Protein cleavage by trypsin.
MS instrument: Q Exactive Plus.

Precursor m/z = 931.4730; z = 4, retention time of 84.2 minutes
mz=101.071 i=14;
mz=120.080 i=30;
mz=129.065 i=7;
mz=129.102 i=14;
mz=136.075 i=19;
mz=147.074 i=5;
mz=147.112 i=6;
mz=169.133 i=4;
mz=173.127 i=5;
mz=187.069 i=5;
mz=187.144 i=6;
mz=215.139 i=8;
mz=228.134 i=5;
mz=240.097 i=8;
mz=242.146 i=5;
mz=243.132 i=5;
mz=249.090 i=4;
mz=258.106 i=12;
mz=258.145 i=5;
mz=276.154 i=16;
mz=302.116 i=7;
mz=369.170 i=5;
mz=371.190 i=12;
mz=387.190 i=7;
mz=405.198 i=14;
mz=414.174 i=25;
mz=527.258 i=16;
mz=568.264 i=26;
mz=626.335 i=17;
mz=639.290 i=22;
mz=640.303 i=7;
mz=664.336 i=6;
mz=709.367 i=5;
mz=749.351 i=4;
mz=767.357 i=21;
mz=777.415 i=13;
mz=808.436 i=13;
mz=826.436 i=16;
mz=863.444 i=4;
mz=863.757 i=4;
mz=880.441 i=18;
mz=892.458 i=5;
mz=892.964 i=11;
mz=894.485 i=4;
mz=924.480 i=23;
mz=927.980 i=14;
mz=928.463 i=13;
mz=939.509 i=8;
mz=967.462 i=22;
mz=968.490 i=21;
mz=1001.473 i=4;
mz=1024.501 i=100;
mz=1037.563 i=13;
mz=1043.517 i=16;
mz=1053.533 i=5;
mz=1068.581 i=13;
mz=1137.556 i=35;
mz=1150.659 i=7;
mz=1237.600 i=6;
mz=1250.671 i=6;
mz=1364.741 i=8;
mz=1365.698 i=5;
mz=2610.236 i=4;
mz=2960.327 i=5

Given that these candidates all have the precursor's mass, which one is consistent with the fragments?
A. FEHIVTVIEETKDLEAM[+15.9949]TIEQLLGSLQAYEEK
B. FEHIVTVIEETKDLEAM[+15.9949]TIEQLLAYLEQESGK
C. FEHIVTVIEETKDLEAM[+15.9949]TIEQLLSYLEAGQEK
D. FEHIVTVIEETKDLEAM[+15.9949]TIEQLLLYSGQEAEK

Answer: A
In terms of matched b and y ions, the counts are 18 for A, 11 for B, 12 for C and 12 for D.

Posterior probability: 99%
Peak assignments: immonium Q 101.071, immonium F 120.080, y(1)-18 129.102, immonium Y 136.075, y(1) 147.112, internal TI-28 187.144, internal TI 215.139, internal EQ-18 240.097, internal IE 243.132, internal M[+15.9949]T 249.090, internal EQ 258.106, y(2)-18 258.145, y(2) 276.154, internal IEQ 371.190, y(3)-18 387.190, y(3) 405.198, b(3) 414.174, b(4) 527.258, y(4) 568.264, b(5) 626.335, y(5) 639.290, b(6)-18 709.367, y(6)-18 749.351, y(6) 767.357, b(7)-18 808.436, b(7) 826.436, y(7) 880.441, b(15)^2 892.458, b(16)^2 927.980, y(8) 967.462, y(9) 1024.501, b(18)-17^2 1043.517, b(9) 1068.581, y(10) 1137.556, y(11) 1250.671